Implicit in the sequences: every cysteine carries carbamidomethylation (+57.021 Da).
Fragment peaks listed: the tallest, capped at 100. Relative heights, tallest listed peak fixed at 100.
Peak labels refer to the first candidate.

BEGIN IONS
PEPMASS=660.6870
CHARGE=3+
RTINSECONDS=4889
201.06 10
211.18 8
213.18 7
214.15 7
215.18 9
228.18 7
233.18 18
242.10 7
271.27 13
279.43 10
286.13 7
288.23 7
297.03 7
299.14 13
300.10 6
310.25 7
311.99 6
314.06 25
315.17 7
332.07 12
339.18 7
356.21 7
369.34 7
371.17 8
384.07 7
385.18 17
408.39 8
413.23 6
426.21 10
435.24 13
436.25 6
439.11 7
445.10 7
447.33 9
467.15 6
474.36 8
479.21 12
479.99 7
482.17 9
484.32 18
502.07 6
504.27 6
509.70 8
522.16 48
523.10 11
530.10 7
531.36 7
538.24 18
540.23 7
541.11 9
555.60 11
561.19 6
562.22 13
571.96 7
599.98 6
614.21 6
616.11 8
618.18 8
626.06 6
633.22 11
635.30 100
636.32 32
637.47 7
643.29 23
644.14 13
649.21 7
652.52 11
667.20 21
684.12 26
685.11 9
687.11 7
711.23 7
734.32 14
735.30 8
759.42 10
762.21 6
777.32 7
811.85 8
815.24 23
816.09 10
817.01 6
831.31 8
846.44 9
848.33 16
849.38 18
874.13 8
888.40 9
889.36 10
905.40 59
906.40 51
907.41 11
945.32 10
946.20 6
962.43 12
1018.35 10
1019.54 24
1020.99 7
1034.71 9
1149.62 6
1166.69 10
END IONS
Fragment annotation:
288.23  y(2)
435.24  y(3)
522.16  y(4)
635.30  y(5)
734.32  y(6)
848.33  y(7)
905.40  y(8)
1018.35  y(9)
509.70  y(9)(2+)
314.06  b(3)
385.18  b(4)
484.32  b(5)
684.12  b(7)
815.24  b(8)
962.43  b(9)
482.17  b(9)(2+)
504.27  y(4)-H2O
888.40  y(8)-NH3
297.03  b(3)-NH3
467.15  b(5)-NH3
667.20  b(7)-NH3
286.13  a(3)
538.24  b(10)(2+) or b(6)-NH3
523.10  y(4) iso1
636.32  y(5) iso1
685.11  b(7) iso1
735.30  y(6) iso1
816.09  b(8) iso1
Candidate sequences: {"NAQAVAEMFIGNVISFLR": "99%"}
PTMs: none
Explained intensity: 45%
Bond coverage: 13 of 17
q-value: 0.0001
Source protein: Putative 2-hydroxyacid dehydrogenase YoaD (yoaD, O34815)
Position in protein: 114-131

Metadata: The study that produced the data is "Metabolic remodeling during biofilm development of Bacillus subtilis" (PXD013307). organism=Bacillus subtilis subsp. subtilis NCIB 3610 = ATCC 6051 = DSM 10. The sample: strain: NCIB 3610; material: pellicle biofilm cells; time: 28 h. Proteolytic enzyme: trypsin. Fragmentation | HCD. Fragment m/z values are accurate only to about 0.5.